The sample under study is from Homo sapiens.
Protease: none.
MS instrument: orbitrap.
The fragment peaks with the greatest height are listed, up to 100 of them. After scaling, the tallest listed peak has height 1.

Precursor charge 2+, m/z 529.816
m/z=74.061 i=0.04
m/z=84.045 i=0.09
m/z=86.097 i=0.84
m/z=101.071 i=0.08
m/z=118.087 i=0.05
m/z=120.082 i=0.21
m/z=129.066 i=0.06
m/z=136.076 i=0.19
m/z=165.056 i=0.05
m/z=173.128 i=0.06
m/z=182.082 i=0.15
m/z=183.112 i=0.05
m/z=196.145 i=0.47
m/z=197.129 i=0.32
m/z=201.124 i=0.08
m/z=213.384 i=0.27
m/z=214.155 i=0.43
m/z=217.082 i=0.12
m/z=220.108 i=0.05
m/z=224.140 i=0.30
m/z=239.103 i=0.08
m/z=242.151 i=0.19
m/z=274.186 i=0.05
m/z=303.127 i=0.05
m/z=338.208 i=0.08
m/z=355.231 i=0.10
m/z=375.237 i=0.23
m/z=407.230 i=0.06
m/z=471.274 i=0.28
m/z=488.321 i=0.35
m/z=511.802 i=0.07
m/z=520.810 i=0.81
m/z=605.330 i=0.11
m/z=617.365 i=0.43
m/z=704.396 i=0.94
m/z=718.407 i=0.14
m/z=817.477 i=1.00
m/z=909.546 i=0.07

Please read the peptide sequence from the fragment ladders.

With a charge of 2+, the precursor at m/z 529.816 amounts to 1057.617 Da as a neutral molecule.

Take water plus a proton (19.018) as the start and read the y series from the C-terminus:
y1 118.087: +99.069 = V
y2 274.186: +156.099 = R
y3 375.237: +101.051 = T
y4 488.321: +113.084 = L/I
y5 617.365: +129.044 = E
y6 704.396: +87.031 = S
y7 817.477: +113.081 = L/I
Intact peptide (MH+) less the final y ion: 241.15 = a gap that fits L/I + Q (order open)

Starting from a proton (1.007), the b series reads from the N-terminus:
b2 242.151: +241.144 = a gap that fits L/I + Q (order open)
b3 355.231: +113.080 = L/I

These steps get as far as [241.144 Da]LSELTRV, leaving the gaps open. Leu and Ile weigh the same, so both are written L.

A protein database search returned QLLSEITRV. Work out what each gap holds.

The gap of 241.144 is QL, calculated 241.143.
Calculated mass 1057.613 Da; observed 1057.617 Da.

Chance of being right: 99%
Fragment annotation:
- 74.061: T immonium
- 84.045: E-H2O immonium
- 86.097: L/I immonium
- 101.071: a1
- 118.087: y1
- 173.128: int. LS-CO
- 183.112: int. LS-H2O
- 201.124: int. LS
- 214.155: a2
- 217.082: int. SE
- 224.140: b2-H2O
- 242.151: b2
- 274.186: y2
- 338.208: b3-NH3
- 355.231: b3
- 375.237: y3
- 471.274: b8++
- 488.321: y4
- 520.810: prec-H2O++
- 617.365: y5
- 704.396: y6
- 817.477: y7